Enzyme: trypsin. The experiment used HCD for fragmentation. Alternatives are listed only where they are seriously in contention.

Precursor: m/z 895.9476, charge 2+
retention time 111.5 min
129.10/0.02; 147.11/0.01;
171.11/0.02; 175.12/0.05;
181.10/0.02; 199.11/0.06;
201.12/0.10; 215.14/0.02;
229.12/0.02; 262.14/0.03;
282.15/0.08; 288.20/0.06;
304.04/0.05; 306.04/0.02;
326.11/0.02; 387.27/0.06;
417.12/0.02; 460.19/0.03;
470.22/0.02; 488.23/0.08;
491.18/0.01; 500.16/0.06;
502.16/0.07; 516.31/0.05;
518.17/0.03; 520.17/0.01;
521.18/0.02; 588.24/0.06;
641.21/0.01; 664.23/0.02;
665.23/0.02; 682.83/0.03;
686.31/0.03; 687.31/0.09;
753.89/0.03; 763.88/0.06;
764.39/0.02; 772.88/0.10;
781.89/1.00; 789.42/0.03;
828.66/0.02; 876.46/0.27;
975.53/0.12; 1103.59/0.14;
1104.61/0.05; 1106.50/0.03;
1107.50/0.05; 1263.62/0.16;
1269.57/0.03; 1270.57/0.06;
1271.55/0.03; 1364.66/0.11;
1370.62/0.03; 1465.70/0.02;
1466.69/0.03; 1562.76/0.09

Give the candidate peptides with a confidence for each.
1. DIPTTC(+57.02)QVSC(+57.02)LEVLR | 99%

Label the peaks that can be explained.
171.11 [int(PT-CO)] | 175.12 [y1] | 181.10 [int(PT-H2O)] | 199.11 [int(PT)] | 201.12 [a2] | 229.12 [b2] | 288.20 [y2] | 387.27 [y3] | 460.19 [int(PTTC(+57.02))] | 516.31 [y4] | 588.24 [int(PTTC(+57.02)Q)] | 682.83 [y11²⁺] | 687.31 [int(PTTC(+57.02)QV)] | 772.88 [y13-H2O²⁺] | 781.89 [y13²⁺] | 789.42 [y6] | 876.46 [y7] | 975.53 [y8] | 1103.59 [y9] | 1263.62 [y10] | 1364.66 [y11] | 1465.70 [y12] | 1466.69 [y12 iso1] | 1562.76 [y13]

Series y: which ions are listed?
y1, y2, y3, y4, y6, y7, y8, y9, y10, y11, y12 and y13.

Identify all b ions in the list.
b2.

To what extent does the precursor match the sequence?
theoretical_mz=895.9424; error=+5.8 ppm.